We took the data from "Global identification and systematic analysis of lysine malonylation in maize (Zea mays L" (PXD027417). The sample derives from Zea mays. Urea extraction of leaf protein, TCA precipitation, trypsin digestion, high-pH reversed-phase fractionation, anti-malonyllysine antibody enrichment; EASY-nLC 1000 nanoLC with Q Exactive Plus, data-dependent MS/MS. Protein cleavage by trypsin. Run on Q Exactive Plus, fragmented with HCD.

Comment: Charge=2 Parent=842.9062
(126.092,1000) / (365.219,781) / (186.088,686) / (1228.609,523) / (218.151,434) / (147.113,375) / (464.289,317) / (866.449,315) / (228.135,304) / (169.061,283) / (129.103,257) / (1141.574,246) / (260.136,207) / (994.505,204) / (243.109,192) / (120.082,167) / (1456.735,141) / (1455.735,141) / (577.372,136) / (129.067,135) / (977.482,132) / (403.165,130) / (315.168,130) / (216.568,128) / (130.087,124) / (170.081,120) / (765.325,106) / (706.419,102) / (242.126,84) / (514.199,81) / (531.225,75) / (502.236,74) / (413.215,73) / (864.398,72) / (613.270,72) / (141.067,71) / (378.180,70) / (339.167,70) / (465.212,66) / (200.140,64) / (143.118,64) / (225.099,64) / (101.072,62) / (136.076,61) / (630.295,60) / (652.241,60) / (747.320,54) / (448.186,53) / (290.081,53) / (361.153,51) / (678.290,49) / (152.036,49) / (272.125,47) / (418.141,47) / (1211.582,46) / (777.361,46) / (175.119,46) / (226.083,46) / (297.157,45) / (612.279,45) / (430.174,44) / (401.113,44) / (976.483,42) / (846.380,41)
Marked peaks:
y1	147.113
y2	218.151
y3	365.219
y4	464.289
y5	577.372
y6	706.419
y7	866.449
y8	994.505
y9	1141.574
y10	1228.609
b2	186.088
b3	243.109
y1-H2O	129.103
y1-NH3	130.087
y2-H2O	200.140
y8-NH3	977.482
y10-NH3	1211.582
b2-NH3	169.061
b3-H2O	225.099
b3-NH3	226.083
int(GK[+86.0004])	272.125
int(C[+57.0215]E)	290.081
int(C[+57.0215]EL)	403.165
int(QC[+57.0215]E)	418.141
int(C[+57.0215]ELV)	502.236
int(QC[+57.0215]EL)	531.225
immonium Q	101.072
immonium F	120.082
Likeliest peptide: GQGK[+86.0004]SFQC[+57.0215]ELVFAK (very high)
Error: +3.1 ppm; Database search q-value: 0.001; Observed mass: 1683.798 Da; Residues the ladder does not order: G1-Q2